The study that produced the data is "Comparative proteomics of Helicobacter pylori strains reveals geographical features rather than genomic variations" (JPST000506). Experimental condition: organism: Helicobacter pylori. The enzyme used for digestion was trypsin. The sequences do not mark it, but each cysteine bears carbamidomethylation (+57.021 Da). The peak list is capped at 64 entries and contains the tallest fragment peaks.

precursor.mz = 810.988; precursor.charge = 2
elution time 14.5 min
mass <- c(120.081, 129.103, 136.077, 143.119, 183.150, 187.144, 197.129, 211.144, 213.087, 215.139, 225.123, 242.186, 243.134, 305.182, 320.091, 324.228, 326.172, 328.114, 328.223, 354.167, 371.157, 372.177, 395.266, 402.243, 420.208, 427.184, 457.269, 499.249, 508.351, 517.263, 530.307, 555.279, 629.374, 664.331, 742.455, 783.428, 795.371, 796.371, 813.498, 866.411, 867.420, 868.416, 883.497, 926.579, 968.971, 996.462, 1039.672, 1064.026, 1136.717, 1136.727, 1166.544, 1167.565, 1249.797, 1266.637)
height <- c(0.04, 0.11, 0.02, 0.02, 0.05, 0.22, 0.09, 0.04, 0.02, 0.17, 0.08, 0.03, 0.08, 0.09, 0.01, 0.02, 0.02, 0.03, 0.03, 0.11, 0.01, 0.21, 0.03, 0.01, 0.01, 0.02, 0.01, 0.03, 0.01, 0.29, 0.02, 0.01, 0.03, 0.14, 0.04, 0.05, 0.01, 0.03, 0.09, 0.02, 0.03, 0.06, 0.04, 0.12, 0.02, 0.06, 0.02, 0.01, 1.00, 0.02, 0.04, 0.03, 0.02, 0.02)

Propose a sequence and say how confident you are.
ELEIPIIALVQLNR
Certainty: confident, 99%

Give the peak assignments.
[(402.24, "y3"), (530.31, "y4"), (629.37, "y5"), (742.46, "y6"), (813.50, "y7"), (926.58, "y8"), (1039.67, "y9"), (1136.72, "y10"), (1249.80, "y11"), (243.13, "b2"), (372.18, "b3"), (225.12, "b2-18"), (354.17, "b3-18"), (215.14, "a2"), (183.15, "int(IP-28)"), (211.14, "int(IP)"), (324.23, "int(IPI)"), (395.27, "int(PIIA)"), (508.35, "int(PIIAL)")]

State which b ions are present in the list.
b2 and b3.